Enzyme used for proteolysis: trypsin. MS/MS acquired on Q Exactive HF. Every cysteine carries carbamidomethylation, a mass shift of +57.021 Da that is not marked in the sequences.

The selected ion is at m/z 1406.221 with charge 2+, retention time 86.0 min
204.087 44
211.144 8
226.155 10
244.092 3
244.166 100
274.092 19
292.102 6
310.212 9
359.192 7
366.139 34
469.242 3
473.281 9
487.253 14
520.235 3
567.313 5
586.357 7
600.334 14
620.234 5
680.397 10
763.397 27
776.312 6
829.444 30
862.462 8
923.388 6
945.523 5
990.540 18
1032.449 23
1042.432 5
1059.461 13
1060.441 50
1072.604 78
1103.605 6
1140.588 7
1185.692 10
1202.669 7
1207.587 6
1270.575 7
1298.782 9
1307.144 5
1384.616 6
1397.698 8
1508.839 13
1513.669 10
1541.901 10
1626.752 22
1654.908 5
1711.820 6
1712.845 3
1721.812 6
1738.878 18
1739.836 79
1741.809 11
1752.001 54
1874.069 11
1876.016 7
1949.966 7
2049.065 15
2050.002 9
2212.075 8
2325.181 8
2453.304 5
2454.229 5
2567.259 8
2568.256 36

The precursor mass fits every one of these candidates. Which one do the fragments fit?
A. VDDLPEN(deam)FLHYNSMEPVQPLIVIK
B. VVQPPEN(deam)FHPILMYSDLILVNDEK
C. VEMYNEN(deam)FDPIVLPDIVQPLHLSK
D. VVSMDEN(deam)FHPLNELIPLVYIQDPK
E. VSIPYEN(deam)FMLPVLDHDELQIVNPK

D = VVSMDEN(deam)FHPLNELIPLVYIQDPK. b and y ions with a match: 0 for A, 1 for B, 1 for C, 25 for D and 3 for E.

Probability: 95%
Identified fragments: 244.166 is y2, 1739.836 is b15, 1072.604 is y9, 1752.001 is y15, 1060.441 is b9, 2568.256 is b22, 763.397 is y6, 1032.449 is a9, 1626.752 is b14, 2049.065 is b18, 487.253 is y4, 600.334 is y5, 680.397 is internal PLNELI, 226.155 is y2-H2O, 1185.692 is y10, 1513.669 is b13, 1298.782 is y11, 310.212 is internal PLV, 211.144 is internal PL, 1397.698 is prec-NH3^2, 862.462 is y7, 2325.181 is b20, 2212.075 is b19, 1949.966 is b17, 1270.575 is b11, 359.192 is y3, 586.357 is internal PLVYI, 1140.588 is y19^2, 923.388 is b8, 776.312 is b7, 1384.616 is b12, 1721.812 is b15-H2O, 567.313 is internal PLNEL, 1307.144 is y22^2, 1042.432 is b9-H2O, 469.242 is y4-H2O, 244.092 is internal NE